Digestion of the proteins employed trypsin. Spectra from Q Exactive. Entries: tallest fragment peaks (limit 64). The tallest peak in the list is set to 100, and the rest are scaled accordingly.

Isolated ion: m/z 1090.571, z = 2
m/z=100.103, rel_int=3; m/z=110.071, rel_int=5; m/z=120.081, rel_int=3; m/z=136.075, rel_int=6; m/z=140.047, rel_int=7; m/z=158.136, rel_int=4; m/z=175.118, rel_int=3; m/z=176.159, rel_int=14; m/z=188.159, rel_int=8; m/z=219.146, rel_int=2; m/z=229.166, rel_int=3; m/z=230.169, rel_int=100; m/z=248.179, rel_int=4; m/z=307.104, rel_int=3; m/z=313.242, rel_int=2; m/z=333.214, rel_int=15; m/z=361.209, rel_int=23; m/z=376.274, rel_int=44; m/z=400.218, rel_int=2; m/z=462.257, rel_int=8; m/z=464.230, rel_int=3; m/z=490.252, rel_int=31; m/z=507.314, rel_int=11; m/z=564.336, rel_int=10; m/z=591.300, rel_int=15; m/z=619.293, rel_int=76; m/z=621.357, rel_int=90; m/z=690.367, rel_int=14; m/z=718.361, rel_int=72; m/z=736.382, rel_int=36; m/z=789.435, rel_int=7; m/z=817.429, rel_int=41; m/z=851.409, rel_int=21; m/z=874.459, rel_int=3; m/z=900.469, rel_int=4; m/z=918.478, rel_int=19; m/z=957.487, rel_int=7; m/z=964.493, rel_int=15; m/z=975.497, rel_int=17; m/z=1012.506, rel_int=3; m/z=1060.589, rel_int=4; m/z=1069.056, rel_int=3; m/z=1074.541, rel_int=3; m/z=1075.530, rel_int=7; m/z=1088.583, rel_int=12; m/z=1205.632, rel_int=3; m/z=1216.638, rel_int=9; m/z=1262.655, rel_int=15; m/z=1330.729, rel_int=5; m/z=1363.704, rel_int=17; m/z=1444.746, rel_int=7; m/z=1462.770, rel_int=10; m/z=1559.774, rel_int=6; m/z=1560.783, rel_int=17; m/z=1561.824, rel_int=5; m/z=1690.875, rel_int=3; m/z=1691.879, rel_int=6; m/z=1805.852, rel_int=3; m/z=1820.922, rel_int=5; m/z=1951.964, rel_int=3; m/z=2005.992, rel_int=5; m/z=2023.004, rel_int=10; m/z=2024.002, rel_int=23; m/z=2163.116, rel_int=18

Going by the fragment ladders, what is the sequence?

The precursor ion at m/z 1090.571 carries charge 2+, so its neutral mass is 2179.127 Da.

In the y series, reading runs from the C-terminus and begins at water plus a proton (19.018):
y1 376.274: +357.256 = K(+229.16)
y2 507.314: +131.040 = M
y3 564.336: +57.022 = G
y4 621.357: +57.021 = G
y5 736.382: +115.025 = D
y6 851.409: +115.027 = D
y7 964.493: +113.084 = L/I
y9 1205.632: +241.139 = maybe L/I + Q; order not shown
y10 1262.655: +57.023 = G
y11 1363.704: +101.049 = T
y12 1462.770: +99.066 = V
y14 1690.875: +228.105 = maybe D + L/I, or E + V, or M + P, or N + N; order not shown
Remaining mass between the last y ion and MH+: 489.26 = maybe E + M, or P + Y, after taking off the terminal +229.16; order not shown

The b series is read from the N-terminus and starts from a proton (1.007):
b1 361.209: +360.202 = M with the terminal +229.16
b2 490.252: +129.043 = E
b3 619.293: +129.041 = E
b4 718.361: +99.068 = V
b5 817.429: +99.068 = V
b6 918.478: +101.049 = T
b7 975.497: +57.019 = G
b8 1088.583: +113.086 = L/I
b9 1216.638: +128.055 = Q
b11 1444.746: +228.108 = maybe D + L/I, or E + V, or M + P; order not shown
b12 1559.774: +115.028 = D

(+229.16)-MEEVVTGLQIDDGGMK(+229.16), calculated mass 2179.127 Da, is the peptide that was matched. The ladders do not distinguish L from I.

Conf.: firm, 99%
Peak identities:
| m/z | ion |
|---|---|
| 376.274 | y1 |
| 507.314 | y2 |
| 564.336 | y3 |
| 621.357 | y4 |
| 736.382 | y5 |
| 851.409 | y6 |
| 964.493 | y7 |
| 1205.632 | y9 |
| 1262.655 | y10 |
| 1363.704 | y11 |
| 1462.770 | y12 |
| 1690.875 | y14 |
| 361.209 | b1 |
| 490.252 | b2 |
| 619.293 | b3 |
| 718.361 | b4 |
| 817.429 | b5 |
| 918.478 | b6 |
| 975.497 | b7 |
| 1088.583 | b8 |
| 1216.638 | b9 |
| 1444.746 | b11 |
| 1559.774 | b12 |
| 1074.541 | y8-H2O |
| 1075.530 | y8-NH3 |
| 900.469 | b6-H2O |
| 957.487 | b7-H2O |
| 333.214 | a1 |
| 462.257 | a2 |
| 591.300 | a3 |
| 690.367 | a4 |
| 789.435 | a5 |
| 1060.589 | a8 |
| 400.218 | internal-TGLQ |
| 230.169 | whole tag |